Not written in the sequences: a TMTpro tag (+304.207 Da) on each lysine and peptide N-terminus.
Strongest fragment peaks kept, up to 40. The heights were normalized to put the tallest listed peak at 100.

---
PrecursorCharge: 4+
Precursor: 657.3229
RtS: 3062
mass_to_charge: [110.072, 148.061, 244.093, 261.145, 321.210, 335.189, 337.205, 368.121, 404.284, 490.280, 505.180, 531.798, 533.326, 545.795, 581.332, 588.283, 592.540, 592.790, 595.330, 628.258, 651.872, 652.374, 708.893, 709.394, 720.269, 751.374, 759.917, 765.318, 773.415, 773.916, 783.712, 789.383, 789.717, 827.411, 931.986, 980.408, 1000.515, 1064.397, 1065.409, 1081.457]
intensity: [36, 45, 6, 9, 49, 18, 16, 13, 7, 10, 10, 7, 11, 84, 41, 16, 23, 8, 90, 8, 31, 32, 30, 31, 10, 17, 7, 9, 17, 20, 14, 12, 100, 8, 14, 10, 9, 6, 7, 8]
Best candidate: VETRDGQVINETSQHHDDLE - almost certain
Mods: only the fixed ones
Formula: C102[13C]7H173N31[15N]2O42
Error: +1.3 ppm
Matched intensity: 58%
Bond coverage: 12 of 19
Source protein: Vimentin (VIM, P08670)
Location: 447-466
Taxon: Homo sapiens
Termini: one end was not made by the enzyme
Annotation: 110.07 [immonium H]; 148.06 [y1]; 244.09 [internal NE]; 261.15 [y2]; 368.12 [internal HDD]; 404.28 [b1]; 505.18 [internal HHDD]; 533.33 [b2]; 545.80 [b7++]; 595.33 [b8++]; 628.26 [y5]; 651.87 [b9++]; 652.37 [b9++ 13C]; 708.89 [b10++]; 709.39 [b10++ 13C]; 765.32 [y6]; 773.42 [b11++]; 773.92 [b11++ 13C]; 789.38 [b18+++]; 980.41 [y8]; 1081.46 [y9]

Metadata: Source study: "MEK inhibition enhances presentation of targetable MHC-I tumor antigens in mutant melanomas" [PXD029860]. organism=Homo sapiens. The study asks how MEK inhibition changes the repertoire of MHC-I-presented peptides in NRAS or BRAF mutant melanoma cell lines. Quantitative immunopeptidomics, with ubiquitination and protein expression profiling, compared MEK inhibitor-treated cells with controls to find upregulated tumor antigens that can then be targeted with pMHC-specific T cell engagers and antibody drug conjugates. Protein digestion was performed with trypsin. Run on Orbitrap Exploris 480, fragmented with HCD.